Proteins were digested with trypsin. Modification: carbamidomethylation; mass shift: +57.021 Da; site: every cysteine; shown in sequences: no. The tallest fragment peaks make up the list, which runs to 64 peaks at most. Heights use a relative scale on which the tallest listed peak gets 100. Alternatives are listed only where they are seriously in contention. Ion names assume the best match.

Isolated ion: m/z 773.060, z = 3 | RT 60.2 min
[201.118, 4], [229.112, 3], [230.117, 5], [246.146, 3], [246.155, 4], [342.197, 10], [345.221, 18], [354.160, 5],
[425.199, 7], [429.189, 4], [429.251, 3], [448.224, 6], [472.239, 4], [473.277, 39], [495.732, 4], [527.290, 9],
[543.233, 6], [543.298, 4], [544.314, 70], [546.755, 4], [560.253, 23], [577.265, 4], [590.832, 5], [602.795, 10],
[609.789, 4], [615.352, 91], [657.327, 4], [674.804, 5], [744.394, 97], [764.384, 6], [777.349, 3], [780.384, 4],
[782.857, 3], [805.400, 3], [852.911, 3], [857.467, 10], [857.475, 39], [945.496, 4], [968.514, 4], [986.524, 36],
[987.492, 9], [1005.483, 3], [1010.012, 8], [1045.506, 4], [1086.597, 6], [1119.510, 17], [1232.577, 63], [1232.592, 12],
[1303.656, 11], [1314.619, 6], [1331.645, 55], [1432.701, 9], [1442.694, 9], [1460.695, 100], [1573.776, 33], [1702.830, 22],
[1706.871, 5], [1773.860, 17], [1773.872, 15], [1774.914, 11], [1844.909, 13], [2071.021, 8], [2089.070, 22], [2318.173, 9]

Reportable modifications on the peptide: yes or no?
No, none to report.

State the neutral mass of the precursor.
2316.158 Da. Working: subtract the proton mass 1.00728 from the m/z, then multiply by 3.

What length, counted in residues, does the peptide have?
Peptide length = 21 residues.

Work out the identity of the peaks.
a2 = 201.118 | y2 = 246.155 | y3 = 345.221 | b4 = 429.189 | y8 2+ = 429.251 | int PHNV = 448.224 | y4 = 473.277 | b9 2+ = 495.732 | y5-NH3 = 527.290 | b5 = 543.233 | y10 2+ = 543.298 | y5 = 544.314 | b10 2+ = 560.253 | int PHNVE = 577.265 | y11-H2O 2+ = 590.832 | y6 = 615.352 | b12-H2O 2+ = 657.327 | y7 = 744.394 | b7 = 777.349 | y8 = 857.475 | y9-H2O = 968.514 | y9 = 986.524 | b10 = 1119.510 | b11 = 1232.592 | a12 = 1303.656 | b12-NH3 = 1314.619 | b12 = 1331.645 | a13 = 1432.701 | b13-H2O = 1442.694 | b13 = 1460.695 | b14 = 1573.776 | b15 = 1702.830 | b16 = 1773.860 | y16 = 1774.914 | b17 = 1844.909 | y19-H2O = 2071.021 | y19 = 2089.070

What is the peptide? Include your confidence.
DIAENPHNVEIVELEAAQVAR
How sure: near certain, 99%
Competing matches: none found

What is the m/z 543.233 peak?
The peak at m/z 543.233 comes from b5, that is, the first 5 residues (DIAEN), charge 1+.